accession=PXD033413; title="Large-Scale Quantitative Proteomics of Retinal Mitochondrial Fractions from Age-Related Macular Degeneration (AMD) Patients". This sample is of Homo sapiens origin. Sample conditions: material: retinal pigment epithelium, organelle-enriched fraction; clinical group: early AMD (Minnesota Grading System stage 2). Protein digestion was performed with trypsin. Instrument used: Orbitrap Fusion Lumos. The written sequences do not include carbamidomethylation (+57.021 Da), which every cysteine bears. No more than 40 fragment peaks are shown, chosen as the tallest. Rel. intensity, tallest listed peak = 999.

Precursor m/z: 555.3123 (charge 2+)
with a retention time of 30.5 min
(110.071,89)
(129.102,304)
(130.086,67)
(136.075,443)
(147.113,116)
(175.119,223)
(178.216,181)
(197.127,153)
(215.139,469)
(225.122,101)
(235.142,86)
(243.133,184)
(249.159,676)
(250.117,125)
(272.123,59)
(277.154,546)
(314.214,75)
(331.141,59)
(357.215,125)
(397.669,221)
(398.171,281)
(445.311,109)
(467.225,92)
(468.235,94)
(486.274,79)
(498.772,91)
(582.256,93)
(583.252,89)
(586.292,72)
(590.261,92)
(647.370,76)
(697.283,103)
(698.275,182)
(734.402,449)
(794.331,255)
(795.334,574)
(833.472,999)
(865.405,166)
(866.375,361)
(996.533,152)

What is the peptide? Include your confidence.
LYVSSDLGKK
How sure: 99%

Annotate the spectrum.
  129.10 y1-H2O
  130.09 y1-NH3
  136.08 Imm-Y
  147.11 y1
  249.16 a2
  277.15 b2
  445.31 y4
  498.77 y9^2+
  647.37 y6
  734.40 y7
  833.47 y8
  996.53 y9

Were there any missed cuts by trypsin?
1, on the C-terminal side of K9.

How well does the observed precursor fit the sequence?
We calculate m/z 555.3137, so the error is -2.5 ppm.

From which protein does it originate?
VPS10 domain-containing receptor SorCS2 (SORCS2, Q96PQ0), residues 272 to 281.